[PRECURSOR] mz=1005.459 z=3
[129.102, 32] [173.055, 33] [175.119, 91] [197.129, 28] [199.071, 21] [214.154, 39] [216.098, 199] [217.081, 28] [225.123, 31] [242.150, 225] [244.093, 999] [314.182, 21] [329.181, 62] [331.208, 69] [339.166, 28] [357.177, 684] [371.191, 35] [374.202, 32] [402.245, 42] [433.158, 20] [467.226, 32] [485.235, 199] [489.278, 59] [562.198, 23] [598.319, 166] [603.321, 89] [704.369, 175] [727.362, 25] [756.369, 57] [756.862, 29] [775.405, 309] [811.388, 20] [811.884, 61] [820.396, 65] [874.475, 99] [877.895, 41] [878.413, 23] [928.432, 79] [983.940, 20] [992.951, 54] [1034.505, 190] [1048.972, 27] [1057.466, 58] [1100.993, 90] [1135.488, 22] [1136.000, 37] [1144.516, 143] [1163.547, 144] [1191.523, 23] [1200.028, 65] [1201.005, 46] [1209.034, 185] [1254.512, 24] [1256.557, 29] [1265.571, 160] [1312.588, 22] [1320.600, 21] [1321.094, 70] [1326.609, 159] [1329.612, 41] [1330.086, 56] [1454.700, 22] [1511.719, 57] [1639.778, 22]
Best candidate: (fo)-SGALQIESSEETDQGKYEC(cam)VATNSAGVR
Confidence: 90%
Formula: C122H196N36O51S; Calculated mass: 3013.3571 Da; Matched intensity: 93%; Bond coverage: 24 of 27; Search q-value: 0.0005; Observed mass: 3013.355 Da; Order not fixed by the main ion series: S1-G2, T12-D13, G26-V27
Identified fragments: 175.119 -> y1, 331.208 -> y3, 402.245 -> y4, 489.278 -> y5, 603.321 -> y6, 704.369 -> y7, 775.405 -> y8, 874.475 -> y9, 1034.505 -> y10, 1163.547 -> y11, 1326.609 -> y12, 1454.700 -> y13, 1511.719 -> y14, 756.369 -> y14 2+, 1639.778 -> y15, 820.396 -> y15 2+, 928.432 -> y17 2+, 992.951 -> y18 2+, 1057.466 -> y19 2+, 1100.993 -> y20 2+, 1144.516 -> y21 2+, 1209.034 -> y22 2+, 1265.571 -> y23 2+, 1329.612 -> y24 2+, 173.055 -> b2, 244.093 -> b3, 357.177 -> b4, 485.235 -> b5, 598.319 -> b6, 727.362 -> b7, 314.182 -> y3-NH3, 811.388 -> y15-H2O 2+, 811.884 -> y15-NH3 2+, 1048.972 -> y19-NH3 2+, 1136.000 -> y21-NH3 2+, 1200.028 -> y22-H2O 2+, 1256.557 -> y23-H2O 2+, 1320.600 -> y24-H2O 2+, 1321.094 -> y24-NH3 2+, 339.166 -> b4-H2O, 467.226 -> b5-H2O, 216.098 -> a3, 329.181 -> a4, 199.071 -> internal ES-H2O, 214.154 -> internal LQ-CO, 217.081 -> internal ES, 242.150 -> internal LQ, 371.191 -> internal QIE, 433.158 -> internal ESSE

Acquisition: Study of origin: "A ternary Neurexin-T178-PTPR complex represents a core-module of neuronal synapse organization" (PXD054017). The study's record names Mus musculus and Rattus norvegicus. Sample details: genotype: T178B knockdown (shRNA); treatment: affinity purification with anti-PTPRS; method: Q Exactive HF-X, HCD top25. Proteolysis was carried out with trypsin.